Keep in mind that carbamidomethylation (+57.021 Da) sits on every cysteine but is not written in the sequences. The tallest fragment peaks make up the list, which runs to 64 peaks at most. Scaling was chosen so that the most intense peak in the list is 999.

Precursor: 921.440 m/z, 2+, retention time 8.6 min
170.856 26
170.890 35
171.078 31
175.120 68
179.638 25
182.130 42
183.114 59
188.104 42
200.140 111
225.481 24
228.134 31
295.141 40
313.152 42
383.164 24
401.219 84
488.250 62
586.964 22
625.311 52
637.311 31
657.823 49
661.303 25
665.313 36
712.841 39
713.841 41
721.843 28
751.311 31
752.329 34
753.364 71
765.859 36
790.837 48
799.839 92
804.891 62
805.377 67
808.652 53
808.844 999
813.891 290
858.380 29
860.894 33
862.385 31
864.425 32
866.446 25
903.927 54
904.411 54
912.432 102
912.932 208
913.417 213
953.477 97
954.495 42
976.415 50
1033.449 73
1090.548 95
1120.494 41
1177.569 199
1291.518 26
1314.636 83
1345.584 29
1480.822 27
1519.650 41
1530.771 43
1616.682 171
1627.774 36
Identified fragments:
y1	175.120
y3	401.219
y4	488.250
y5	625.311
y6	753.364
y7	866.446
y8	953.477
y9	1090.548
y10	1177.569
y11	1314.636
y11++	657.823
y12++	721.843
y14++	813.891
y15++	864.425
b3	313.152
b6	665.313
b7	752.329
b9	976.415
y12-H2O++	712.841
y14-H2O++	804.891
y14-NH3++	805.377
b3-H2O	295.141
b4-NH3	383.164
a2	188.104
a6	637.311
p-H2O++	912.432
p-NH3++	912.932
Putative peptide: NTPSQHSHSIQHSPER (99%)
Formula: C75H116N28O27
Share of listed intensity explained: 43%
Backbone bonds with an ion: 14 of 15
From protein: Bcl-2-associated transcription factor 1 (BCLAF1, Q9NYF8)
Position in protein: 256-271
Organism: Homo sapiens
Observed mass: 1840.865 Da
Further peaks fit a co-eluting peptide: QVPGGGGGGGSGGGGGSGGGGSGGGR (2+, m/z 922.41): b2 228.134, y9 661.303, y12 862.385, y15 1033.449, y24 1616.682

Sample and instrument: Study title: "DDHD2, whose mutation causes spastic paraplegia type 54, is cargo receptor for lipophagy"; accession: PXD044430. The sample under study is from Homo sapiens. Sample details: strain: 293T; material: cell lysate; genotype: FLAG-DDHD2 overexpression; treatment: oleic acid; extract: anti-FLAG immunoprecipitation. Protease for the digest: trypsin. Fragmentation: HCD; instrument: Orbitrap Fusion Lumos.